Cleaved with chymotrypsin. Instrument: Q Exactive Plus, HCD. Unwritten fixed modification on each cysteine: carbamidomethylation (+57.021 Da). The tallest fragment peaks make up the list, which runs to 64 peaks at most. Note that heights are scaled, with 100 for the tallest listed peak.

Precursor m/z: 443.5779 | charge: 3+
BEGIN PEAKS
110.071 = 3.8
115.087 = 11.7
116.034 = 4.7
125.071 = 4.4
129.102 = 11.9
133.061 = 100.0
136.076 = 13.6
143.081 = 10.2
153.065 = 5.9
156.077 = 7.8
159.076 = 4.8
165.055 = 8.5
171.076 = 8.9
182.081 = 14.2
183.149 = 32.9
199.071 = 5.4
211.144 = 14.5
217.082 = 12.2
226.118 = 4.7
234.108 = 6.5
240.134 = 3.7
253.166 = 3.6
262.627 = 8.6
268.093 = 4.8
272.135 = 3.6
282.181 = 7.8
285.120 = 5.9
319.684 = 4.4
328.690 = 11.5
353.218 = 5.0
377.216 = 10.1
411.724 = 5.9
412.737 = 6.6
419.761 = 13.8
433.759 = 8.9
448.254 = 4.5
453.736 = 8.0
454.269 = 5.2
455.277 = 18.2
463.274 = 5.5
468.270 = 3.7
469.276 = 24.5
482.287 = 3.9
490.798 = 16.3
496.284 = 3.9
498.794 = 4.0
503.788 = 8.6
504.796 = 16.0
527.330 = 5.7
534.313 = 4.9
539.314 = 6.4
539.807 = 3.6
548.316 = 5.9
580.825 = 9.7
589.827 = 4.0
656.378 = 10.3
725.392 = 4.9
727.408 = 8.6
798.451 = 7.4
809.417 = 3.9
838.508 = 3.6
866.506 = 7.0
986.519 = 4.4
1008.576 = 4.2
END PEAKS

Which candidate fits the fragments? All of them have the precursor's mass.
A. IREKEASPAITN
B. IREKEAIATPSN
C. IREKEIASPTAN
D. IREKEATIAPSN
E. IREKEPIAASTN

Answer: E

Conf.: firm, 99%
Matched peaks: {"133.06": "y1", "234.11": "y2", "527.33": "b4", "656.38": "b5", "328.69": "b5^2", "377.22": "b6^2", "866.51": "b7", "433.76": "b7^2", "469.28": "b8^2", "1008.58": "b9", "504.80": "b9^2", "548.32": "b10^2", "116.03": "y1-17", "217.08": "y2-17", "253.17": "b2-17", "319.68": "b5-18^2", "496.28": "b9-17^2", "589.83": "b11-18^2", "115.09": "AA-28 internal", "143.08": "AA internal", "159.08": "AS internal", "183.15": "PI-28 internal", "211.14": "PI internal", "282.18": "PIA internal", "353.22": "PIAA internal"}